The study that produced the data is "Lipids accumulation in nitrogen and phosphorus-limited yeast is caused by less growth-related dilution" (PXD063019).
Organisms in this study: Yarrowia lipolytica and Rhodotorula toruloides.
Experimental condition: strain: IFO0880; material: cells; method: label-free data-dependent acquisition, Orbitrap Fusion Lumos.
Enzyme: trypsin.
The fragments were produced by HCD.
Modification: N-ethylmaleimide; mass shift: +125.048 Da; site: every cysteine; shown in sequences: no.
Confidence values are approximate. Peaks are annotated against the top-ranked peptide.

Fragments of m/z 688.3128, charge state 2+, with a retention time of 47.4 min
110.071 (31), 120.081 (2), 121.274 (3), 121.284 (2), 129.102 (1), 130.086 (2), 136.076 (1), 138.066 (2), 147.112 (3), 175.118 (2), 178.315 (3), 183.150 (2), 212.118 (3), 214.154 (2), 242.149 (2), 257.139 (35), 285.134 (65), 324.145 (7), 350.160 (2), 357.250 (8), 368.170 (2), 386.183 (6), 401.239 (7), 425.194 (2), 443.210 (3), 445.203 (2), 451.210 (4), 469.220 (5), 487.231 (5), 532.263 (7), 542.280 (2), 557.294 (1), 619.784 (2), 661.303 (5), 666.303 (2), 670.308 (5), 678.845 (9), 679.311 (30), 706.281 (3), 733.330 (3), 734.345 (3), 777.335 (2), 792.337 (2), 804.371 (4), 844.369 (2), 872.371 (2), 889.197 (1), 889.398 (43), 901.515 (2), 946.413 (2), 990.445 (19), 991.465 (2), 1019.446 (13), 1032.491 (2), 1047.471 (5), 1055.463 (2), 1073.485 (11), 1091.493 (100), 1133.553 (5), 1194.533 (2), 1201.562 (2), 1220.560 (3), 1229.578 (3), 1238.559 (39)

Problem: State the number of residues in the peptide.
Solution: It has 11 residues.

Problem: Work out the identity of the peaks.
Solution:
- 175.118: y1
- 532.263: y4
- 661.303: y5
- 792.337: y6
- 889.398: y7
- 445.203: y7++
- 990.445: y8
- 1091.493: y9
- 1238.559: y10
- 619.784: y10++
- 285.134: b2
- 386.183: b3
- 487.231: b4
- 844.369: b7
- 872.371: y7-NH3
- 1073.485: y9-H2O
- 1220.560: y10-H2O
- 368.170: b3-H2O
- 469.220: b4-H2O
- 257.139: a2
- 679.311: precursor-H2O++
- 110.071: imm(H)
- 120.081: imm(F)

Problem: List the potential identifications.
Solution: HFTTPMEWNGR
Confidence: high, 99%
Other possibilities: none

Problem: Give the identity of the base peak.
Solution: The peak at m/z 1091.493 is y9: the last 9 residues (TTPMEWNGR), charge 1+.